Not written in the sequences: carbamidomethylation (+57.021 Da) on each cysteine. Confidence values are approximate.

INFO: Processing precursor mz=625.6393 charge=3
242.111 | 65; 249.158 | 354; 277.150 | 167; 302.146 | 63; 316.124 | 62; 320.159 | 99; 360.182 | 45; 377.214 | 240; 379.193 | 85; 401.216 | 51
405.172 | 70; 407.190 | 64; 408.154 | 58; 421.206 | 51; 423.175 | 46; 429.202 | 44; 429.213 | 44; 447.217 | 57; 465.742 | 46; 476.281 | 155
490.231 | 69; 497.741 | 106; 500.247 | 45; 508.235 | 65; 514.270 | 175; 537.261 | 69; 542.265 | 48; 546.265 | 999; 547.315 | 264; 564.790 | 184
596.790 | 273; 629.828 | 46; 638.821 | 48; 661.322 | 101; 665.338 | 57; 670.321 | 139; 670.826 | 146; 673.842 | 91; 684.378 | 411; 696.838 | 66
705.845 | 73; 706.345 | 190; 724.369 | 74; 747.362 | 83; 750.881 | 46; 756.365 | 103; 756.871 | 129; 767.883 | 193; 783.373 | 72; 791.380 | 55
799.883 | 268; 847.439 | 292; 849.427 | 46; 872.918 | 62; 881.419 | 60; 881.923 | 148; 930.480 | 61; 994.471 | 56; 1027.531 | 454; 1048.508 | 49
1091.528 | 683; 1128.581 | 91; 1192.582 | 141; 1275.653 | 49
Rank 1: IYSTAFTPM(ox)YHAVTTR (very strong)
Modified residues: oxidation on M9
Calculated mass: 1873.9033 Da
Precursor error: -3.8 ppm
Share of listed intensity explained: 83%
Source protein: Glutathione reductase, mitochondrial (Gsr, P47791)
Protein positions: 420-435
Precursor neutral mass: 1873.896 Da
What each peak is:
242.111 | 65 = n/a; 249.158 | 354 = a2; 277.150 | 167 = b2; 302.146 | 63 = n/a; 316.124 | 62 = n/a; 320.159 | 99 = int(TAF); 360.182 | 45 = y3-NH3; 377.214 | 240 = y3; 379.193 | 85 = n/a; 401.216 | 51 = n/a
405.172 | 70 = n/a; 407.190 | 64 = int(STAF); 408.154 | 58 = n/a; 421.206 | 51 = int(TAFT); 423.175 | 46 = n/a; 429.202 | 44 = n/a; 429.213 | 44 = n/a; 447.217 | 57 = b4-H2O; 465.742 | 46 = y8-CH4SO++; 476.281 | 155 = y4
490.231 | 69 = n/a; 497.741 | 106 = y8++; 500.247 | 45 = n/a; 508.235 | 65 = n/a; 514.270 | 175 = y9-CH4SO++; 537.261 | 69 = y9-H2O++; 542.265 | 48 = n/a; 546.265 | 999 = y9++; 547.315 | 264 = y5; 564.790 | 184 = y10-CH4SO++
596.790 | 273 = y10++; 629.828 | 46 = n/a; 638.821 | 48 = n/a; 661.322 | 101 = y11-H2O++; 665.338 | 57 = b6-H2O; 670.321 | 139 = y11++; 670.826 | 146 = y11++ M+1; 673.842 | 91 = y12-CH4SO++; 684.378 | 411 = y6; 696.838 | 66 = y12-H2O++
705.845 | 73 = y12++; 706.345 | 190 = n/a; 724.369 | 74 = y13-CH4SO++; 747.362 | 83 = y13-H2O++; 750.881 | 46 = n/a; 756.365 | 103 = y13++; 756.871 | 129 = y13++ M+1; 767.883 | 193 = y14-CH4SO++; 783.373 | 72 = n/a; 791.380 | 55 = b14-H2O++
799.883 | 268 = y14++; 847.439 | 292 = y7; 849.427 | 46 = n/a; 872.918 | 62 = n/a; 881.419 | 60 = y15++; 881.923 | 148 = n/a; 930.480 | 61 = y8-CH4SO; 994.471 | 56 = y8; 1027.531 | 454 = y9-CH4SO; 1048.508 | 49 = n/a
1091.528 | 683 = y9; 1128.581 | 91 = y10-CH4SO; 1192.582 | 141 = y10; 1275.653 | 49 = y11-CH4SO

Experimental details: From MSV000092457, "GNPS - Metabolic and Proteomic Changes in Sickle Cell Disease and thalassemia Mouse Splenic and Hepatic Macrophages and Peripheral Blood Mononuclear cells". Taxon: Mus musculus. Recorded for this sample: material: spleen macrophages; health: beta-thalassemia; genotype: Hbbth3/+ (heterozygous beta1/beta2 globin deletion). The proteins underwent trypsin digestion. MS instrument: timsTOF Pro 2.